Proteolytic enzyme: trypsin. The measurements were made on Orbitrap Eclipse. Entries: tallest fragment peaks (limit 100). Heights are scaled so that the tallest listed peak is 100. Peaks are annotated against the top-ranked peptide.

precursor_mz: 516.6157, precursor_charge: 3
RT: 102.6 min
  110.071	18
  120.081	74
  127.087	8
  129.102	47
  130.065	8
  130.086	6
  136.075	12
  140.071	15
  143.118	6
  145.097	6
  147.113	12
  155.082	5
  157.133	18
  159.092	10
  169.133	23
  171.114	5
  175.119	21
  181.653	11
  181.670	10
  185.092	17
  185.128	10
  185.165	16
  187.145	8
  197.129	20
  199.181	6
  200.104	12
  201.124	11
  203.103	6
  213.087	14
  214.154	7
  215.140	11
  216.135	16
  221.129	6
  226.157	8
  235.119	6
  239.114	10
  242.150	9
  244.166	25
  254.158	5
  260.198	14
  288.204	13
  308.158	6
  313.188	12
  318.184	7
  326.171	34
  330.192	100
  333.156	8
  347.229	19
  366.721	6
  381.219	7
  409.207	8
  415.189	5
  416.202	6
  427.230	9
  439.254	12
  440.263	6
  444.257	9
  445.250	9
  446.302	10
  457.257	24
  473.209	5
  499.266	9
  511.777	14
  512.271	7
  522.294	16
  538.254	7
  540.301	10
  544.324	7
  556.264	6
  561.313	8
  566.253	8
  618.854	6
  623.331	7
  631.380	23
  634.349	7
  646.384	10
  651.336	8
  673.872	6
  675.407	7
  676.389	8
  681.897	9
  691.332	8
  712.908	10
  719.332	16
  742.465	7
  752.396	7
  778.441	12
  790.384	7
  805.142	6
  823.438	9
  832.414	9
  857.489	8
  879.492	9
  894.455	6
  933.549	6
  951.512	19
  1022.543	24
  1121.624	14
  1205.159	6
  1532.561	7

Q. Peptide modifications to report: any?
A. Nope.

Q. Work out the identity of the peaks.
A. 260.20 [y2] | 347.23 [y3] | 446.30 [y4] | 631.38 [y6] | 778.44 [y7] | 879.49 [y8] | 1121.62 [y10] | 561.31 [y10++] | 556.26 [b5] | 215.14 [y4-NH3++] | 381.22 [y7-NH3++] | 213.09 [b2-H2O] | 409.21 [b4-H2O] | 538.25 [b5-H2O] | 651.34 [b6-H2O] | 752.40 [b7-H2O] | 203.10 [a2] | 326.17 [int. PVE] | 333.16 [int. FGQ] | 439.25 [int. PVEL] | 540.30 [int. PVELT] | 120.08 [immonium F]

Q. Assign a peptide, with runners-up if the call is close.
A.
1) ETPVELTFGQVSKI	0.99